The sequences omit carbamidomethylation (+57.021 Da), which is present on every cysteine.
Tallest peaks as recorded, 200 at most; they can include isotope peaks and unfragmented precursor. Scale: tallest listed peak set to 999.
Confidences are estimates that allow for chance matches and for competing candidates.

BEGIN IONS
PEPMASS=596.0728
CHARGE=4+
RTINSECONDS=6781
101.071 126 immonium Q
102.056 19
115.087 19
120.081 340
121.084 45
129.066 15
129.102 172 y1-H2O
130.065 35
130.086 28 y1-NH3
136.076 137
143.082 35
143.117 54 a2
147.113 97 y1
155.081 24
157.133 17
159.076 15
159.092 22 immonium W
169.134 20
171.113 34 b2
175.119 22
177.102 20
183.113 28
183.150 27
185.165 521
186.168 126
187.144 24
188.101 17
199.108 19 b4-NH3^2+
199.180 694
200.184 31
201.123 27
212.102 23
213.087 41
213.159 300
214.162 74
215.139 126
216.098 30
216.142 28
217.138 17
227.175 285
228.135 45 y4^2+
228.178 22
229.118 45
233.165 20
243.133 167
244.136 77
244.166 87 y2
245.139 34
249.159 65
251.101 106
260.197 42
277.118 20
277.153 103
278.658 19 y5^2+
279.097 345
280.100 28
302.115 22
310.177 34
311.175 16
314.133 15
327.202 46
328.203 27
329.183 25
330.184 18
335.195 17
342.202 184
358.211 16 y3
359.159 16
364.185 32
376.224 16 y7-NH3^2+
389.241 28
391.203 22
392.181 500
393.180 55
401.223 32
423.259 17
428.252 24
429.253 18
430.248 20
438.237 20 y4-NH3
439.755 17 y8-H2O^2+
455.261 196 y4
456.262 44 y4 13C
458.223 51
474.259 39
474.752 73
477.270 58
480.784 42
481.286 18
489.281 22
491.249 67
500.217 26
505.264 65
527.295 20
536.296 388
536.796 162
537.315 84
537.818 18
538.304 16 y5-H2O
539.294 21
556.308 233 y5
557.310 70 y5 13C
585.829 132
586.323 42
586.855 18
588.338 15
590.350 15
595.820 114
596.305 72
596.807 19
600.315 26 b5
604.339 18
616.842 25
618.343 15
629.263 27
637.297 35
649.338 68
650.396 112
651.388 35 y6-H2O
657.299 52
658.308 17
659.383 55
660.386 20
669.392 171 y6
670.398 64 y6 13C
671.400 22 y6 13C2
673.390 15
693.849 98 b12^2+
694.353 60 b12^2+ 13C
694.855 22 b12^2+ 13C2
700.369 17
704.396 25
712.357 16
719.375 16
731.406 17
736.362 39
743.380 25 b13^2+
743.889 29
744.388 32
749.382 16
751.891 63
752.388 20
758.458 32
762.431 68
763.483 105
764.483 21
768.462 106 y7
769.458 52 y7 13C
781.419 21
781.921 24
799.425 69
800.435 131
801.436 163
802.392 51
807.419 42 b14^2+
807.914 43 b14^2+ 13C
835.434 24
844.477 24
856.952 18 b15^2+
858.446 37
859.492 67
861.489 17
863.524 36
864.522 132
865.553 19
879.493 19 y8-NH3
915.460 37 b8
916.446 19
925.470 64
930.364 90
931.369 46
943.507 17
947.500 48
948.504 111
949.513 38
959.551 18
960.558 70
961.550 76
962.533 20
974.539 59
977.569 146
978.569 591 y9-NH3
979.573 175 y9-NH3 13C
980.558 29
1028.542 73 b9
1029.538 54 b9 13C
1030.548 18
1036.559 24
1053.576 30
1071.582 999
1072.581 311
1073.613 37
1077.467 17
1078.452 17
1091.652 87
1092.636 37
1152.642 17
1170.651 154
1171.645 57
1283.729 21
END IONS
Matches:
* GIKDWSDLIKDDVQVITPNPK: very high, 99%
Elemental formula: C107H173N27O34
Monoisotopic mass: 2380.2638 Da
Error: -0.7 ppm
Explained intensity: 21%
Bond coverage: 13 of 20
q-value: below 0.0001
Precursor neutral mass: 2380.262 Da
Another precursor seems to contribute: LLDYIVPDTVHVLYK (3+, m/z 596.67): 227.175: b2 | 310.177: y2 | 342.202: b3 | 423.259: y3 | 505.264: b4 | 659.383: y5 | 758.458: y6 | 1030.548: b9 | 1071.582: y9 | 1170.651: y10 | 1283.729: y11

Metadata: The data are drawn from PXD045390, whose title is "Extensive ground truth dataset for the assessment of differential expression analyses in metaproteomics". FASP (pure cultures, matrix 1) or S-Trap (matrices 2, 3) lysis and tryptic digestion, C18 desalting; peptides mixed at defined ratios; 1 µg on 75 cm C18 nanoLC, 140 min gradient, Orbitrap Exploris 480 DDA top15. The digestion used trypsin. For these measurements the instrument was Orbitrap Exploris 480 and fragmentation was done by HCD.